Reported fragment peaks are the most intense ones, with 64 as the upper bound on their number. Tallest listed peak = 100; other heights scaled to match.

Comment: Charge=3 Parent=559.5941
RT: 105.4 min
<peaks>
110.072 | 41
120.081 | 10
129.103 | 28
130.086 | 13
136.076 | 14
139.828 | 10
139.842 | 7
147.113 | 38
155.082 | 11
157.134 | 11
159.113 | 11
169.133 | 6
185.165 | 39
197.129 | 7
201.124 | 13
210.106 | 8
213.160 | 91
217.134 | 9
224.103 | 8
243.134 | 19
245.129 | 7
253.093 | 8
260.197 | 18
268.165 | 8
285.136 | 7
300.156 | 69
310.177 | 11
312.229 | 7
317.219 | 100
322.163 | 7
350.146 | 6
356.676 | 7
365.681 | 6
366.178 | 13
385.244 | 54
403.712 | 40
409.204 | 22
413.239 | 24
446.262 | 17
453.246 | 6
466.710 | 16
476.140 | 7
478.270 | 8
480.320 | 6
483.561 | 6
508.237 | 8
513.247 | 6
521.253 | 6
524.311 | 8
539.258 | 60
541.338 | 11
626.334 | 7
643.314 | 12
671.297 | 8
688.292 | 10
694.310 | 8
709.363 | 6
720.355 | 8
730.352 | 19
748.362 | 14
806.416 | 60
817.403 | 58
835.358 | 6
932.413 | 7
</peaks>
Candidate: DLHFLMETNHEYK [highly likely, 90%]
Mods: none; Calculated monoisotopic mass: 1675.7664 Da; Error: -3.6 ppm; Share of listed intensity explained: 17%; Cleavages seen: 7 of 12; Species: Gallus gallus; Measured neutral mass: 1675.760 Da
Labelled peaks: 147.113 y1; 310.177 y2; 483.561 y11^3+; 521.253 y12^3+; 366.178 b3; 513.247 b4; 626.334 b5; 129.103 y1-H2O; 130.086 y1-NH3; 201.124 a2; 110.072 Imm-H; 120.081 Imm-F; 136.076 Imm-Y

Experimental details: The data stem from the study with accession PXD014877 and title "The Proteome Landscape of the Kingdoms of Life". Recorded for this sample: organism: Gallus gallus; fraction: high-pH fraction 7. Protease used: trypsin. Setup: Q Exactive, HCD.